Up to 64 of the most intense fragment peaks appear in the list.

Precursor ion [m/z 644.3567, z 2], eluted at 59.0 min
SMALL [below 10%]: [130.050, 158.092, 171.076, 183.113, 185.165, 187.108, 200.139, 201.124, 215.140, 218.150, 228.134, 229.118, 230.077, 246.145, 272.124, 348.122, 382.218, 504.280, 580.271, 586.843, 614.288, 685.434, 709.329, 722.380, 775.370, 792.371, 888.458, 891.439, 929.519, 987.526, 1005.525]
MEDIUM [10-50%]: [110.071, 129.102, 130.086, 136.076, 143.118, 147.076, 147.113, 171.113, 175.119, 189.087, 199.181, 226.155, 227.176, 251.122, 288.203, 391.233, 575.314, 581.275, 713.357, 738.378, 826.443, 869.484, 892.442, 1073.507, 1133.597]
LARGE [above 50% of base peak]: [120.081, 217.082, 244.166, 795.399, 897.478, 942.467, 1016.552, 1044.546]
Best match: DNIRDVIAFPK
Assignment confidence: 99%
PTMs: none; Precursor mass error: +0.4 ppm; Share of listed intensity explained: 40%; Bonds covered: 8 of 10; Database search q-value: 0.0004; Protein match: Aspartate--tRNA(Asp/Asn) ligase (aspS, A0A857DHC8); Protein positions: 547-557; Organism: Dehalobacter restrictus
Peak identities: y1 +K (147.113) | y2 +P (244.166) | y3 +F (391.233) | y10 2+ (586.843) | b2 +DN (230.077) | b5 +IRD (614.288) | b6 +V (713.357) | b7 +I (826.443) | b8 +A (897.478) | b9 +F (1044.546) | y1-H2O (129.102) | y1-NH3 (130.086) | y2-H2O (226.155) | a8 (869.484) | a9 (1016.552) | imm(F) (120.081)

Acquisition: Digestion enzyme: trypsin. Setup: Orbitrap Exploris 480, HCD.